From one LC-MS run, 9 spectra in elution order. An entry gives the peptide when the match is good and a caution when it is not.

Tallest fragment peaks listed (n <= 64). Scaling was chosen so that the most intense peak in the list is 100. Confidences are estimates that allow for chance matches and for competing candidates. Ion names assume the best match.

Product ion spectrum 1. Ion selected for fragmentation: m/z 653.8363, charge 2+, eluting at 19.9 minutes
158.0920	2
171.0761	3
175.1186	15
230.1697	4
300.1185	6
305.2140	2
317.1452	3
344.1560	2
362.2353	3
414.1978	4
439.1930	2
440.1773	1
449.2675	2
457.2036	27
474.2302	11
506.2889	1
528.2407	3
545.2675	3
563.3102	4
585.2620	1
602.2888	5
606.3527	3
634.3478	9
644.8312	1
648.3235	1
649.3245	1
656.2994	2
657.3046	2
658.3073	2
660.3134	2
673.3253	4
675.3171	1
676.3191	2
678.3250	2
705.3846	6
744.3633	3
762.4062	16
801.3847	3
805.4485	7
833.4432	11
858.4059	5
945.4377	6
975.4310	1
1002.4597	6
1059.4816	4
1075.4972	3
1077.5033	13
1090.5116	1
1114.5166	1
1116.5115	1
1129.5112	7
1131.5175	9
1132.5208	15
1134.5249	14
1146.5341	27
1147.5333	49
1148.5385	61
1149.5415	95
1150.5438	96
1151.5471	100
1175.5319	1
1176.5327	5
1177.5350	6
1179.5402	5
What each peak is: y4-NH3 457.2036, b7 762.4062, y1 175.1186, b8 833.4432, y4 474.2302, b5 634.3478, a8 805.4485, b6 705.3846, y11 945.4377, int P[Oxidation]GE 300.1185, y10 858.4059, y6 602.2888, b4 563.3102, y7 673.3253, y5 545.2675, a5 606.3527, y9 801.3847, b1 362.2353, y5-NH3 528.2407, y8 744.3633, y3-NH3 344.1560, y1-NH3 158.0920, b2 449.2675, tag ion 305.2140, y7-NH3 656.2994, b3 506.2889, precursor-H2O^2 644.8312, y6-NH3 585.2620
Putative peptide: [TMTpro]-GSGGAAGAP[Oxidation]GER
Posterior probability: 75%

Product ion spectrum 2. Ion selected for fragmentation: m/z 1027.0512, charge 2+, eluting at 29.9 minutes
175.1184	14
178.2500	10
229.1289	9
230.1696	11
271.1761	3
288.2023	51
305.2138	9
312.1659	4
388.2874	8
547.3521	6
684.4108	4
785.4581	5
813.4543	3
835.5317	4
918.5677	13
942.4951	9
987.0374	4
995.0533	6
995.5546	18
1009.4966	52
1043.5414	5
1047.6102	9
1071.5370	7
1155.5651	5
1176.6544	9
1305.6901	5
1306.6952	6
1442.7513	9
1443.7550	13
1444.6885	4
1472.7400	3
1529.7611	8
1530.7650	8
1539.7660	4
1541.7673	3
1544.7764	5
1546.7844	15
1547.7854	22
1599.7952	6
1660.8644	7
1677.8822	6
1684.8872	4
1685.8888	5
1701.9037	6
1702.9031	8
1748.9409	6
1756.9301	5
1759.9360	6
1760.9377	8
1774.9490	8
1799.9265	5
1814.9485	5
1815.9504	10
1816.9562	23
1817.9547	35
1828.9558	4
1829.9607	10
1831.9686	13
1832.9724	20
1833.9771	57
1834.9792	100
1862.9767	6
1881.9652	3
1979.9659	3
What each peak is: y2 288.2023, y1 175.1184, y9-CH4SO iso1 1443.7550, y5-CH4SO 918.5677, b5 942.4951, tag ion 305.2138, y9-CH4SO 1442.7513, y7-CH4SO 1176.6544, y6-CH4SO 1047.6102, b9-CH4SO iso1 1702.9031, b6 1071.5370, b2 547.3521, b9-CH4SO 1701.9037, precursor-CH4SO^2 995.0533, y8-CH4SO iso1 1306.6952, a4 785.4581, y8-CH4SO 1305.6901, a6 1043.5414, y4 835.5317, b3 684.4108, b4 813.4543, y2-NH3 271.1761
Putative peptide: K[TMTpro]NHEEEM[Oxidation]K[TMTpro]DLR
Posterior probability: 75%
Close rivals: [TMTpro]-KNHEEEM[Oxidation]K[TMTpro]DLR (10%)
The doubt is over which residue is modified.

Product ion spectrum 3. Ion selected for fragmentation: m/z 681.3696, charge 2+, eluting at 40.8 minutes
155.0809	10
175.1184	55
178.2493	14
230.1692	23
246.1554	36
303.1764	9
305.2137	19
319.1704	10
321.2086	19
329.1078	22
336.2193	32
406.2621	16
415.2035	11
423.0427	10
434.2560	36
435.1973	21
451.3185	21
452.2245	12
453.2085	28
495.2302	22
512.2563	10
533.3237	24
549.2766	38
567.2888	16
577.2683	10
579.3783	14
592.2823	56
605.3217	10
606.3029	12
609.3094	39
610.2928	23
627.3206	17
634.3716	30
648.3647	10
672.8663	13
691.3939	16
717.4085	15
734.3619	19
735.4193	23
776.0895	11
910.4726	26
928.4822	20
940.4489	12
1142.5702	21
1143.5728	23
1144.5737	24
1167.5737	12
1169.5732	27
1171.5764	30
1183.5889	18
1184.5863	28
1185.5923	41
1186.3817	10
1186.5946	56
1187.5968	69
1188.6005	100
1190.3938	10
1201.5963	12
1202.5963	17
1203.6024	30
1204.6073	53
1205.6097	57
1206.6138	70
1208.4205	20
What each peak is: y1 175.1184, b1 434.2560, b3 634.3716, y8-H2O 910.4726, b2 533.3237, b4 735.4193, y5-NH3 610.2928, y8 928.4822, tag ion 305.2137, y5 627.3206, a1 406.2621, b4-H2O 717.4085, y4-H2O 512.2563, y2 303.1764
Putative peptide: [TMTpro]-EVTTPP[Oxidation]NQR
Posterior probability: 55%
Close rivals: [TMTpro]-EVTTP[Oxidation]PNQR (15%)
The doubt is over which residue is modified.

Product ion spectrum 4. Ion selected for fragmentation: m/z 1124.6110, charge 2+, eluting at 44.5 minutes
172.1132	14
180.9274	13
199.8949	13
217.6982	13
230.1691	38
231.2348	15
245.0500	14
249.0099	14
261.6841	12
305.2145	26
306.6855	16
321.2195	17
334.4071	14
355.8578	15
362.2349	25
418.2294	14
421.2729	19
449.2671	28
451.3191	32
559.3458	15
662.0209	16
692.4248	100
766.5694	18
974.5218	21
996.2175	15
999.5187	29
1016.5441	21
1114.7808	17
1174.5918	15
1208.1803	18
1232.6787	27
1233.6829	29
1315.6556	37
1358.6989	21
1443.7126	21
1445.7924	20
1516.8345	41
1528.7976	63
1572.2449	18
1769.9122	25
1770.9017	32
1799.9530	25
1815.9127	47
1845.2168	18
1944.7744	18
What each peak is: y4 692.4248, y13 1516.8345, b11 1315.6556, y1 451.3191, b8-NH3 999.5187, y10 iso1 1233.6829, b2 449.2671, y10 1232.6787, tag ion 305.2145, y16 1799.9530, b1 362.2349, b13 1443.7126, b8 1016.5441, y12 1445.7924, a2 421.2729
Putative peptide: [TMTpro]-GSPGEAGRP[Oxidation]GEAGLP[Oxidation]GAK[TMTpro]
Posterior probability: 70%

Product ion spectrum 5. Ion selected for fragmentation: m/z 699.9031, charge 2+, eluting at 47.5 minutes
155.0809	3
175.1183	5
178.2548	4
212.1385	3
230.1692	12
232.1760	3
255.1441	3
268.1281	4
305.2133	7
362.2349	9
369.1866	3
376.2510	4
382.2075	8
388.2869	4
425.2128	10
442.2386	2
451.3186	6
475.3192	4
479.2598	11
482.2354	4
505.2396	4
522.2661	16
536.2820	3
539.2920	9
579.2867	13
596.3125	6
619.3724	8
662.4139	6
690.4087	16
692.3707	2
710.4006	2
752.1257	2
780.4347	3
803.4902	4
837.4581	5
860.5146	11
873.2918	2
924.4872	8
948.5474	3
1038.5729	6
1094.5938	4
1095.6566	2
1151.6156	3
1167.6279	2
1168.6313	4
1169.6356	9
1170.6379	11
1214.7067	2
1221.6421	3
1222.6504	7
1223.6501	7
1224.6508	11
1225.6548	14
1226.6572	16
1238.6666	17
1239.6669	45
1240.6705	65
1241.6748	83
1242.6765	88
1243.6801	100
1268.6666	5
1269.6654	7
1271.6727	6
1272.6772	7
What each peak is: y5-NH3 522.2661, b5 690.4087, y6-NH3 579.2867, b7 860.5146, y4-NH3 425.2128, y5 539.2920, b1 362.2349, y8-NH3^2 382.2075, y10 924.4872, b4 619.3724, tag ion 305.2133, y6 596.3125, a5 662.4139, y9 837.4581, y1 175.1183, b2 475.3192, b6 803.4902, y2-NH3 255.1441, y8 780.4347, y4 442.2386, y7-NH3 692.3707
Putative peptide: [TMTpro]-GISGAIGPP[Oxidation]GPR
Posterior probability: 75%

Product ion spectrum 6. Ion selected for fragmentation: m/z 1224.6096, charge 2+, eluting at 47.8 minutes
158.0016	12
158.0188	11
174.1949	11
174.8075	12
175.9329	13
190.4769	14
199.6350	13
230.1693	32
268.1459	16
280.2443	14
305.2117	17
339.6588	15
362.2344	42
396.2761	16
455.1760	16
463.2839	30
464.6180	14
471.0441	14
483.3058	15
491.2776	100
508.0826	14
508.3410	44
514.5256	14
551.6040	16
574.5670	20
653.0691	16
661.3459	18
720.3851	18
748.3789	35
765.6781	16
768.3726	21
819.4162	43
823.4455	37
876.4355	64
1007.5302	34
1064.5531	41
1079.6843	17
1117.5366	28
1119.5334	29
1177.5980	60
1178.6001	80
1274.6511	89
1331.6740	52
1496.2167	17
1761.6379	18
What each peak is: b2 491.2776, y10 1274.6511, y9 iso1 1178.6001, b7 876.4355, y9 1177.5980, y11 1331.6740, y2 508.3410, b6 819.4162, b1 362.2344, y8 1064.5531, y5 823.4455, b5 748.3789, y7 1007.5302, a2 463.2839, b9 1117.5366, a5 720.3851, b4 661.3459, tag ion 305.2117
Putative peptide: [TMTpro]-GEP[Oxidation]GSAGP[Oxidation]QGPP[Oxidation]GPSGEEGK[TMTpro]
Posterior probability: 75%

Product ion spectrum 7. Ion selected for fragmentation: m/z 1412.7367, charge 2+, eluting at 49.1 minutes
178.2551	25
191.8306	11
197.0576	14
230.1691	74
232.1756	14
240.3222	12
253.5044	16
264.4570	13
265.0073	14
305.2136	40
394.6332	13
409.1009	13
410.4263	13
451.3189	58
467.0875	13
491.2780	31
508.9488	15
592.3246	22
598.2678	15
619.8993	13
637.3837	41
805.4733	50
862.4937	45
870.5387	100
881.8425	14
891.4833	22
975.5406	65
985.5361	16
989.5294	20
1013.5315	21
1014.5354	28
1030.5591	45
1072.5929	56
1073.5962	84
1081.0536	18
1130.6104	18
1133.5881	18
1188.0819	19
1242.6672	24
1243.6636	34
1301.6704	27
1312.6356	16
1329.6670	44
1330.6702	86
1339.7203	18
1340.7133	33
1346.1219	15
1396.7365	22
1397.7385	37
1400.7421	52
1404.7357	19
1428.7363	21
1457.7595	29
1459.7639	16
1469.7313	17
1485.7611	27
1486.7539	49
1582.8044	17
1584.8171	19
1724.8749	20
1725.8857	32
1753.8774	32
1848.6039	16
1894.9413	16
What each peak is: y7 975.5406, y1 451.3189, y8 1072.5929, a12 1400.7421, y5 805.4733, b13 iso1 1486.7539, b8 1030.5591, y6 862.4937, b11 1329.6670, y3 637.3837, tag ion 305.2136, y12 iso1 1397.7385, y10 iso1 1243.6636, b2 491.2780, a13 1457.7595, b13 1485.7611, a11 1301.6704, y10 1242.6672, y12 1396.7365, b3 592.3246, b8-NH3 1013.5315, b12 1428.7363, y11 1339.7203, b14 1582.8044, b11-NH3 1312.6356
Putative peptide: [TMTpro]-GETGPAGRP[Oxidation]GEVGPP[Oxidation]GPP[Oxidation]GPAGEK[TMTpro]
Posterior probability: 70%

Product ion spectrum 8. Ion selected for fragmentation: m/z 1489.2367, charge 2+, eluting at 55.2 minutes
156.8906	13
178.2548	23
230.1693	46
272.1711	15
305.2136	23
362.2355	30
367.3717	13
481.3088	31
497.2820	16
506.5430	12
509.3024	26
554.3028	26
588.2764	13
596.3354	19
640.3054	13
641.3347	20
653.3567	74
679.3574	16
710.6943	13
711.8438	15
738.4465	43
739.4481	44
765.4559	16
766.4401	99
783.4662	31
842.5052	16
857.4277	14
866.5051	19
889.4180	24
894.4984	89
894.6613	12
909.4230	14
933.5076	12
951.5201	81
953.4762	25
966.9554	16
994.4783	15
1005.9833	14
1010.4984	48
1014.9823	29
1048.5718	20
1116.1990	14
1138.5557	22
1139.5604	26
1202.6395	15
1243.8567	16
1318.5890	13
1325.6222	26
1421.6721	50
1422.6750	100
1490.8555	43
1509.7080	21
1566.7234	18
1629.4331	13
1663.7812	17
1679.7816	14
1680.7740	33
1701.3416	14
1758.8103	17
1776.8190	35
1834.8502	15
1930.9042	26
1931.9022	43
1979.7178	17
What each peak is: b5 766.4401, b6 894.4984, b7 951.5201, b4 653.3567, y16 1421.6721, y12 1010.4984, a5 738.4465, a2 481.3088, b1 362.2355, y6 554.3028, y13 iso1 1139.5604, b2 509.3024, y11 953.4762, tag ion 305.2136, y13 1138.5557, y7 641.3347, b8 1048.5718, b3 596.3354, a6 866.5051, y20-NH3 1758.8103, y5 497.2820, b10 1202.6395, y2 272.1711, b7-H2O 933.5076
Putative peptide: [TMTpro]-GFSGLQGPPGPP[Oxidation]GSPGEQGPSGASGPAGPR
Posterior probability: 65%

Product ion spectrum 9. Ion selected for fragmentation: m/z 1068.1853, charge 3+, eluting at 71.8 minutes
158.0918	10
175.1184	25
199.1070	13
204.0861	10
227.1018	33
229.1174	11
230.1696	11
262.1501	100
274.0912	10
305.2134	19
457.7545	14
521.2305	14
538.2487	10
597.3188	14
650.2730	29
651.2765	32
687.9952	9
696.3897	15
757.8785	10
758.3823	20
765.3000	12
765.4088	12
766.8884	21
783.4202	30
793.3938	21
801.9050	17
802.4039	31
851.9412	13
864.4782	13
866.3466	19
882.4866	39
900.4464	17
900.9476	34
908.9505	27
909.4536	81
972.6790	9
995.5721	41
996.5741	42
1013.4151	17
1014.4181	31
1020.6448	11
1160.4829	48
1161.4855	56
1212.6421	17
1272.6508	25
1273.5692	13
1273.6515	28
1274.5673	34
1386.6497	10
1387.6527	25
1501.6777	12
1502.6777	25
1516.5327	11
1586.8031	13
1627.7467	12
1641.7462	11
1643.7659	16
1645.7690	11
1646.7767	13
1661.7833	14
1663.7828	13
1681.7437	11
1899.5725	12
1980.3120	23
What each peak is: y2 262.1501, y10 iso1 1161.4855, y10 1160.4829, b14-NH3^2 iso1 900.9476, b12^2 iso1 802.4039, y6 650.2730, b14^2 908.9505, y1 175.1184, b12-NH3^2 793.3938, tag ion 305.2134, y8 866.3466, y9 1013.4151, b14-NH3^2 900.4464, b12^2 801.9050, b5^2 457.7545, y5 521.2305, y11 1273.5692, y7 765.3000, y13 1501.6777, y12 1386.6497, y1-NH3 158.0918, b11-NH3^2 757.8785
Putative peptide: [TMTpro]-QRP[Oxidation]PDLDTSSNAVDLLFFTDESGDSR
Posterior probability: 35%
Close rivals: [TMTpro]-QRPP[Oxidation]DLDTSSNAVDLLFFTDESGDSR (35%)
The doubt is over which residue is modified.

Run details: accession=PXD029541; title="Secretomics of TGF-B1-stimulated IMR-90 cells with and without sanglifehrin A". Sample from Homo sapiens. The study asks whether the natural product sanglifehrin A, which targets the collagen chaperone cyclophilin B, reduces collagen secretion by activated myofibroblasts. The secreted proteins of TGF-beta1-stimulated IMR-90 lung fibroblasts, with and without sanglifehrin A, were profiled by TMT-labelled quantitative proteomics. Each run holds a fraction of one multiplexed pool. Digestion: trypsin.